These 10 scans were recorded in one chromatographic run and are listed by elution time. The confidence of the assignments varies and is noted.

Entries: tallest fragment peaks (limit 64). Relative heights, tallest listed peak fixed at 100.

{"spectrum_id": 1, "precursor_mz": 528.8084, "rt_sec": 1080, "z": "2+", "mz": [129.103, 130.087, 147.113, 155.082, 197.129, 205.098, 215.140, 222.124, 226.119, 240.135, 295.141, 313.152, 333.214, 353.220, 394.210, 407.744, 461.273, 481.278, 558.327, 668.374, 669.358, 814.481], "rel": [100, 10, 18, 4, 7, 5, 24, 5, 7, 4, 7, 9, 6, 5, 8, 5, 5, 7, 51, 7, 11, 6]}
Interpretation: KIEAPEQLK at M+1
Estimated probability: 65%
Not ruled out: none close
Measured neutral mass: 1055.602 Da (M+1 peak)
Peak annotations: [(129.103, "y1-H2O"), (130.087, "y1-NH3"), (147.113, "y1"), (353.220, "b3-H2O"), (668.374, "b6")]

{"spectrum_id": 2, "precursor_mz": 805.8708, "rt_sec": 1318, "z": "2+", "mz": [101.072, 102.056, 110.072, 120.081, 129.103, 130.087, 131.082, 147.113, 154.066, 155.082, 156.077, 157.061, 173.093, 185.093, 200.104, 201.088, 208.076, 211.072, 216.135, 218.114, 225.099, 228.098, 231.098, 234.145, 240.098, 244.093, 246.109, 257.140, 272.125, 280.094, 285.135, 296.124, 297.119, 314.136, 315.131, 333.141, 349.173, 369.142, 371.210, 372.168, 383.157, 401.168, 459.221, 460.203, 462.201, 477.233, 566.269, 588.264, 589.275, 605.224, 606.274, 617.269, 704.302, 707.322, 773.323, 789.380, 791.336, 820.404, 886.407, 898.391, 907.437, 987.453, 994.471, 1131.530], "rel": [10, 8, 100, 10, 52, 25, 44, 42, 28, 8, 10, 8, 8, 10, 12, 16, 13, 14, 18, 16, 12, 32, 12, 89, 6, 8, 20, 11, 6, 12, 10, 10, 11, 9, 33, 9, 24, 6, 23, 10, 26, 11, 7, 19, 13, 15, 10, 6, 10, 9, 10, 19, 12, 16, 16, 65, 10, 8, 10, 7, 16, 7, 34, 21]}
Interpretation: (cam)-TSSFHSSLTEQDSK
Estimated probability: 75%
Not ruled out: none close
Measured neutral mass: 1609.727 Da
Peak annotations: [(101.072, "immonium Q"), (102.056, "immonium E"), (110.072, "immonium H"), (120.081, "immonium F"), (129.103, "y1-H2O"), (130.087, "y1-NH3"), (131.082, "a1"), (147.113, "y1"), (216.135, "y2-H2O"), (218.114, "a2"), (225.099, "internal HS"), (228.098, "b2-H2O"), (231.098, "internal TE"), (234.145, "y2"), (244.093, "internal QD"), (246.109, "b2"), (257.140, "internal FH-CO"), (285.135, "internal FH"), (315.131, "b3-H2O"), (333.141, "b3"), (349.173, "y3"), (372.168, "internal SFH"), (459.221, "y4-H2O"), (460.203, "y4-NH3"), (462.201, "b4-H2O"), (477.233, "y4"), (566.269, "y10 2+"), (588.264, "y5-H2O"), (589.275, "a5"), (606.274, "y5"), (617.269, "b5"), (704.302, "b6"), (707.322, "y6"), (773.323, "b7-H2O"), (791.336, "b7"), (820.404, "y7"), (886.407, "b8-H2O"), (907.437, "y8"), (987.453, "b9-H2O"), (994.471, "y9"), (1131.530, "y10")]

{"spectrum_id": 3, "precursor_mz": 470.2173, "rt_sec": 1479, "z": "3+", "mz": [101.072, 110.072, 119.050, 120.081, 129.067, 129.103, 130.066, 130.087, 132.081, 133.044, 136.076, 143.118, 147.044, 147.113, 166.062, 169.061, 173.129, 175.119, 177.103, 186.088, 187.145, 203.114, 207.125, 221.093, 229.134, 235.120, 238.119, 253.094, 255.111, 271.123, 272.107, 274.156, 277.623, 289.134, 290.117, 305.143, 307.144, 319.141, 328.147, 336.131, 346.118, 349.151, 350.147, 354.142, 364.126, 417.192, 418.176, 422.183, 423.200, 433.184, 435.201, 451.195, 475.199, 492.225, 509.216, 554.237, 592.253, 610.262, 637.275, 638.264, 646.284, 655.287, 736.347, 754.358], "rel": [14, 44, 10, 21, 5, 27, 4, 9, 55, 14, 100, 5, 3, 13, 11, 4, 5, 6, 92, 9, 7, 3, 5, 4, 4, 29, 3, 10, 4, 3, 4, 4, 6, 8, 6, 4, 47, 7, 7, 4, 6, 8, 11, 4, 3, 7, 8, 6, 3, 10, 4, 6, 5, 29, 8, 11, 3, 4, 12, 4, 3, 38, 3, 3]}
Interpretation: (cam)-FPHDTVYGQC(cam)K
Estimated probability: 45%
Not ruled out: FPH(cam)DTVYGQC(cam)K (20%)
Measured neutral mass: 1407.630 Da
Peak annotations (best match): [(101.072, "immonium Q"), (110.072, "immonium H"), (120.081, "immonium F"), (129.103, "y1-H2O"), (130.087, "y1-NH3"), (133.044, "immonium C(cam)"), (136.076, "immonium Y"), (147.113, "y1"), (177.103, "a1"), (186.088, "internal GQ"), (207.125, "internal PH-CO"), (221.093, "internal YG"), (235.120, "internal PH"), (253.094, "internal HD"), (274.156, "a2"), (277.623, "b4 2+"), (289.134, "y2-H2O"), (290.117, "y2-NH3"), (307.144, "y2"), (319.141, "b5-H2O 2+"), (328.147, "b5 2+"), (336.131, "internal HDT-H2O"), (346.118, "internal GQC(cam)"), (349.151, "internal YGQ"), (350.147, "internal PHD"), (354.142, "internal HDT"), (417.192, "y3-H2O"), (418.176, "y3-NH3"), (435.201, "y3"), (451.195, "internal PHDT"), (475.199, "y4-NH3"), (492.225, "y4"), (554.237, "b4"), (637.275, "b5-H2O"), (638.264, "y5-NH3"), (655.287, "b5"), (736.347, "b6-H2O"), (754.358, "b6")]

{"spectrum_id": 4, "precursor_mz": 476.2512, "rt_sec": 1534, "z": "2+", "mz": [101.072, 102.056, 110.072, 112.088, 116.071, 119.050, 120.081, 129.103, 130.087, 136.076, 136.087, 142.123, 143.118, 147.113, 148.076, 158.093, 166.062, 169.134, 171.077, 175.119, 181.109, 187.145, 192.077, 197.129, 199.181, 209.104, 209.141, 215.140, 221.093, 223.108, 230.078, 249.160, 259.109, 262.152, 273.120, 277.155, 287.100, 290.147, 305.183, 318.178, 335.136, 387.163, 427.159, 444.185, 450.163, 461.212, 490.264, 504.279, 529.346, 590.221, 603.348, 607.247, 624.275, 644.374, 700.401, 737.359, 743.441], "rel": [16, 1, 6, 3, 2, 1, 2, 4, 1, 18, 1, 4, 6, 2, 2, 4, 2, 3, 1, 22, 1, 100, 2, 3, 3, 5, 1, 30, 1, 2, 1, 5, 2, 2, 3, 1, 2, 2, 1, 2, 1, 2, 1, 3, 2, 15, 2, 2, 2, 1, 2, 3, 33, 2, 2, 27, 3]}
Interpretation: TLIYGNN(deam)R
Estimated probability: 99%
Not ruled out: none close
Elemental formula: C41H66N12O14
Calculated mass: 950.4821 Da
Precursor error: +6.0 ppm
From protein: Immmunoglobulin lambda light chain variable region (IGL, A0A0A1E4L2)
Measured neutral mass: 950.488 Da
Residues whose order the peaks leave open: T1-L2, G5-N6
Peak annotations: [(112.088, "immonium R-NH3"), (136.076, "immonium Y"), (158.093, "y1-NH3"), (175.119, "y1"), (187.145, "a2"), (197.129, "b2-H2O"), (215.140, "b2"), (221.093, "internal YG"), (230.078, "internal NN(deam)"), (249.160, "internal IY-CO"), (273.120, "y2-NH3"), (277.155, "internal IY"), (287.100, "internal GNN(deam)"), (290.147, "y2"), (335.136, "internal YGN"), (387.163, "y3-NH3"), (444.185, "y4-NH3"), (450.163, "internal YGNN(deam)"), (461.212, "y4"), (607.247, "y5-NH3"), (624.275, "y5"), (737.359, "y6")]

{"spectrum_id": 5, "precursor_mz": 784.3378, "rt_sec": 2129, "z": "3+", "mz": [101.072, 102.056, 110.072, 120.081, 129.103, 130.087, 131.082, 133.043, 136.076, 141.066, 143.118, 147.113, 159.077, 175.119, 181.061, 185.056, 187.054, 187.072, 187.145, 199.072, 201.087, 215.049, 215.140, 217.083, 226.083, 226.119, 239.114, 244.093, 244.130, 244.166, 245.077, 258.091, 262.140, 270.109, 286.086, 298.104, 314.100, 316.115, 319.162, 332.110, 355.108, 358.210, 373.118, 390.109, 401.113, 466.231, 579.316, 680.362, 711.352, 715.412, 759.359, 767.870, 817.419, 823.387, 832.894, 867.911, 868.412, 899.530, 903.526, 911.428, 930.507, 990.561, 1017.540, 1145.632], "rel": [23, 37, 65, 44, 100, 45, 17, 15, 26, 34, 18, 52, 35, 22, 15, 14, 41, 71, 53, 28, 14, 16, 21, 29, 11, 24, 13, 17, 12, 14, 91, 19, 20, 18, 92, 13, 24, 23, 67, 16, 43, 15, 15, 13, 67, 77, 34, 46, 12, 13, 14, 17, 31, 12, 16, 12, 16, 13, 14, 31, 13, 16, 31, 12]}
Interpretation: C(pyrocam)AADESAENC(cam)DKSLHTLFGDK
Estimated probability: 75%
Not ruled out: none close
Measured neutral mass: 2349.992 Da
Peak annotations: [(102.056, "immonium E"), (110.072, "immonium H"), (120.081, "immonium F"), (129.103, "y1-H2O"), (130.087, "y1-NH3"), (131.082, "internal SA-CO"), (133.043, "immonium C(cam)"), (141.066, "internal SA-H2O"), (147.113, "y1"), (159.077, "internal SA"), (187.054, "a2"), (187.072, "internal AD"), (187.145, "internal TL-CO"), (199.072, "internal ES-H2O"), (201.087, "internal AE"), (215.049, "b2"), (215.140, "internal TL"), (217.083, "internal ES"), (226.083, "internal EN-H2O"), (239.114, "internal HT"), (244.093, "internal EN"), (244.130, "y2-H2O"), (245.077, "internal DE"), (258.091, "a3"), (262.140, "y2"), (286.086, "b3"), (298.104, "internal ADE-H2O"), (314.100, "internal DES-H2O"), (316.115, "internal ADE"), (319.162, "y3"), (332.110, "internal DES"), (373.118, "a4"), (390.109, "internal NC(cam)D"), (401.113, "b4"), (466.231, "y4"), (579.316, "y5"), (680.362, "y6"), (759.359, "y13-NH3 2+"), (767.870, "y13 2+"), (817.419, "y7"), (823.387, "y14-H2O 2+"), (867.911, "y15 2+"), (868.412, "y15 2+ M+1"), (911.428, "y16 2+"), (930.507, "y8"), (1017.540, "y9"), (1145.632, "y10")]

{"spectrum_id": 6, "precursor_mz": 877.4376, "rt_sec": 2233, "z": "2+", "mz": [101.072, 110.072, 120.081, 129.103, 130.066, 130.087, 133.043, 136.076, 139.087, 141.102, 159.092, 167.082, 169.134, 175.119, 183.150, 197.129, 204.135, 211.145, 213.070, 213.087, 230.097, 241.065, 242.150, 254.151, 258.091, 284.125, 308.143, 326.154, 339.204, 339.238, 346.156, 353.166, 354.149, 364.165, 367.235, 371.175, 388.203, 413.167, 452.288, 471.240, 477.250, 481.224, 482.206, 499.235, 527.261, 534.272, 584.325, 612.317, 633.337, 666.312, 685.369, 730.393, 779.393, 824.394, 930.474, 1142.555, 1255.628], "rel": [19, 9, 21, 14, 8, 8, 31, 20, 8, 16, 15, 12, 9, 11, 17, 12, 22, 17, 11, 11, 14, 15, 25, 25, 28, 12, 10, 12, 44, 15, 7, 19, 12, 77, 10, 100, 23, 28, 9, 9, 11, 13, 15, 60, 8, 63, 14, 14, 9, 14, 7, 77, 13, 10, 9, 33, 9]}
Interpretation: unidentified
Measured neutral mass: 1752.861 Da

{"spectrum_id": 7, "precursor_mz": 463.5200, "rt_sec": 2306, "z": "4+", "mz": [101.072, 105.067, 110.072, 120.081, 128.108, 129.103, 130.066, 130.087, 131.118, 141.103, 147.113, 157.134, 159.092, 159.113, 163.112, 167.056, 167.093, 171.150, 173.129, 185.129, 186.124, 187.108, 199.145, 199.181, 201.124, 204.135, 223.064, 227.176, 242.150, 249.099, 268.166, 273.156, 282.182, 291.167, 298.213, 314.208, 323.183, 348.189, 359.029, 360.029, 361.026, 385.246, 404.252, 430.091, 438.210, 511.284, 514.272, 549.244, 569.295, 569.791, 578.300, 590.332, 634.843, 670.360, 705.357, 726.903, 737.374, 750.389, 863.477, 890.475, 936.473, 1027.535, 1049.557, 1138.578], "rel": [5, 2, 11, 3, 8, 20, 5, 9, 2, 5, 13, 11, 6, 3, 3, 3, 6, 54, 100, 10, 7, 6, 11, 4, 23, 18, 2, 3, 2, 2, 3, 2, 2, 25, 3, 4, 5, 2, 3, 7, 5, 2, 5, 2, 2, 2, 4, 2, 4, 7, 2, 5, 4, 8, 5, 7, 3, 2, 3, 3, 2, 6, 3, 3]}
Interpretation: VVSILAIQHK(cam)DWLSGK
Estimated probability: 65%
Not ruled out: VVSILAIQH(cam)KDWLSGK (10%)
Measured neutral mass: 1850.051 Da
Peak annotations (best match): [(101.072, "immonium Q"), (110.072, "immonium H"), (129.103, "y1-H2O"), (130.087, "y1-NH3"), (147.113, "y1"), (157.134, "internal LA-CO"), (159.092, "immonium W"), (171.150, "a2"), (173.129, "internal SI-CO"), (185.129, "internal LA"), (186.124, "y2-H2O"), (187.108, "y2-NH3"), (199.145, "b2"), (199.181, "internal IL-CO"), (201.124, "internal SI"), (204.135, "y2"), (227.176, "internal IL"), (242.150, "internal IQ"), (268.166, "b3-H2O"), (273.156, "y3-H2O"), (291.167, "y3"), (298.213, "internal ILA"), (314.208, "internal SIL"), (323.183, "internal HK(cam)"), (385.246, "internal SILA"), (404.252, "y4"), (438.210, "internal HK(cam)D"), (514.272, "y8 2+"), (569.295, "y9-H2O 2+"), (569.791, "y9-NH3 2+"), (578.300, "y9 2+"), (590.332, "y5"), (634.843, "y10 2+"), (670.360, "y11 2+"), (705.357, "y6"), (726.903, "y12 2+"), (890.475, "y7"), (1027.535, "y8")]

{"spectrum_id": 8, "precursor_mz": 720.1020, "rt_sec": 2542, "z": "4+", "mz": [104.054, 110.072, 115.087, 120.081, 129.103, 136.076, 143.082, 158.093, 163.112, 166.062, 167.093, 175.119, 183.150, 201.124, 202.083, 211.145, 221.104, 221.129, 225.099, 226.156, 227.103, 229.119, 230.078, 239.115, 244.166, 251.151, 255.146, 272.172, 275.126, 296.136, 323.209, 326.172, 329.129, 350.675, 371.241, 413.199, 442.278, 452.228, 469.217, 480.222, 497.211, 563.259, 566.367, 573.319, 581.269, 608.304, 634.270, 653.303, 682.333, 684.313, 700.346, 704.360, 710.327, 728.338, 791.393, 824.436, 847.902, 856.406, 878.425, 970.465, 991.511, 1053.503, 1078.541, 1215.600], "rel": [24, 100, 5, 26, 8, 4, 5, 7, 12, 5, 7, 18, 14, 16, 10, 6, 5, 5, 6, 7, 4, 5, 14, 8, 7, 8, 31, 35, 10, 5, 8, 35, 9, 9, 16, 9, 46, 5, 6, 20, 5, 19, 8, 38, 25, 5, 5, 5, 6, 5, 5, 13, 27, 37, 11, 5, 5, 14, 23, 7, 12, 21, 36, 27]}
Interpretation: (cam)-GDIHTFPLDLSNSAHHSLSSMMAVPR
Estimated probability: 75%
Not ruled out: none close
Measured neutral mass: 2876.379 Da
Peak annotations: [(104.054, "immonium M"), (110.072, "immonium H"), (120.081, "immonium F"), (158.093, "y1-NH3"), (175.119, "y1"), (183.150, "internal PL-CO"), (201.124, "internal LS"), (202.083, "a2"), (211.145, "internal PL"), (221.104, "internal HT-H2O"), (225.099, "internal HS"), (229.119, "internal DI"), (230.078, "b2"), (239.115, "internal HT"), (251.151, "internal IH"), (255.146, "y2-NH3"), (272.172, "y2"), (275.126, "internal HH"), (296.136, "internal SAH"), (326.172, "internal PLD"), (371.241, "y3"), (413.199, "b7 2+"), (442.278, "y4"), (452.228, "a4"), (480.222, "b4"), (563.259, "b5-H2O"), (573.319, "y5"), (581.269, "b5"), (608.304, "y11 2+"), (700.346, "a6"), (704.360, "y6"), (710.327, "b6-H2O"), (728.338, "b6"), (791.393, "y7"), (856.406, "y16 2+"), (878.425, "y8"), (970.465, "y18 2+"), (991.511, "y9"), (1053.503, "b9"), (1078.541, "y10"), (1215.600, "y11")]

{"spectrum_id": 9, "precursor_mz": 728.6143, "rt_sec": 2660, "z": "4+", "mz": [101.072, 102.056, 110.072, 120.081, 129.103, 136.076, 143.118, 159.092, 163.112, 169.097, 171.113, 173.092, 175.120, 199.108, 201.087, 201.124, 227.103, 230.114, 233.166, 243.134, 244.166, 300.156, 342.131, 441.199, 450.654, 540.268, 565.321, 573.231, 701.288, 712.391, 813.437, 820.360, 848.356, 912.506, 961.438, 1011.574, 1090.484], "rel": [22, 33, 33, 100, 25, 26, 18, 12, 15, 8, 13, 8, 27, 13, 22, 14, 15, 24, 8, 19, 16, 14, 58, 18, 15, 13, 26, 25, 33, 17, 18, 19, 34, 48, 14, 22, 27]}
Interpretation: REGDDQFLEVAEAPEDVVVTFPVH(cam)R
Estimated probability: 40%
Not ruled out: none close
Measured neutral mass: 2910.428 Da
Peak annotations: [(101.072, "immonium Q"), (102.056, "immonium E"), (110.072, "immonium H"), (120.081, "immonium F"), (143.118, "internal VA-CO"), (169.097, "internal AP"), (171.113, "internal VA"), (173.092, "internal AE-CO"), (175.120, "y1"), (199.108, "internal PE-CO"), (201.087, "internal AE"), (201.124, "internal VT"), (227.103, "internal PE"), (243.134, "internal LE"), (300.156, "internal EVA"), (342.131, "internal PED"), (441.199, "internal PEDV"), (540.268, "internal PEDVV"), (565.321, "y4"), (573.231, "b5"), (701.288, "b6"), (712.391, "y5"), (813.437, "y6"), (820.360, "a7"), (848.356, "b7"), (912.506, "y7"), (961.438, "b8"), (1011.574, "y8"), (1090.484, "b9")]

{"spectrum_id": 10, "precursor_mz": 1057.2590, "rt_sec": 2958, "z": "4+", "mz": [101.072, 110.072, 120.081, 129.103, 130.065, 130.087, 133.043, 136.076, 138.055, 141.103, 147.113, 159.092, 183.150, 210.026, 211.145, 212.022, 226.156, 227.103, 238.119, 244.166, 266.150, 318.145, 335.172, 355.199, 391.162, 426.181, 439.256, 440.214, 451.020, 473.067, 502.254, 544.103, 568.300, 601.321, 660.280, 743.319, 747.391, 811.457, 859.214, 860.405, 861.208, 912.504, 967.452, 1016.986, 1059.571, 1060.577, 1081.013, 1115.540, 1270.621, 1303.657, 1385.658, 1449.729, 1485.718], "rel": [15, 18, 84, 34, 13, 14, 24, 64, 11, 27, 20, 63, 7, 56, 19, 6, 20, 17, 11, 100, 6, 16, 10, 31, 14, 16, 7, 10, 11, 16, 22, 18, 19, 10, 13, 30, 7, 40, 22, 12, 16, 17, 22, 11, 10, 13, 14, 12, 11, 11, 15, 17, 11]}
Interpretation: (cam)-KPEVTC(cam)VVVDLGHDDPDVQFTWFVDGVETHTATTEPK
Estimated probability: 25%
Not ruled out: KPEVTC(cam)VVVDLGH(cam)DDPDVQFTWFVDGVETHTATTEPK (5%)
Measured neutral mass: 4225.007 Da
Peak annotations (best match): [(101.072, "immonium Q"), (110.072, "immonium H"), (120.081, "immonium F"), (129.103, "y1-H2O"), (130.087, "y1-NH3"), (133.043, "immonium C(cam)"), (147.113, "y1"), (159.092, "immonium W"), (226.156, "y2-H2O"), (244.166, "y2"), (266.150, "b2-NH3"), (355.199, "y3-H2O"), (440.214, "internal PDVQ"), (747.391, "y7"), (967.452, "b17 2+"), (1016.986, "b18 2+"), (1081.013, "b19 2+"), (1270.621, "y12"), (1385.658, "y13")]

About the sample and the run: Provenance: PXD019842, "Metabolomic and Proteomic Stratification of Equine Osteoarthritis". The sample material stems from Equus caballus. Synovial fluid from horses with varying osteoarthritis severity was analysed by label-free proteomics, both native and after ProteoMiner depletion. The study aims to find protein markers that stratify osteoarthritis severity. Synovial fluid treated with hyaluronidase and filtered; native or ProteoMiner-depleted; trypsin (plus Lys-C for depleted) digestion; nanoLC Q Exactive, 60, 90 or 120 min gradients. The sample: material: synovial fluid; extract: native (no depletion). The sample was digested using trypsin. Mass spectrometer: Q Exactive.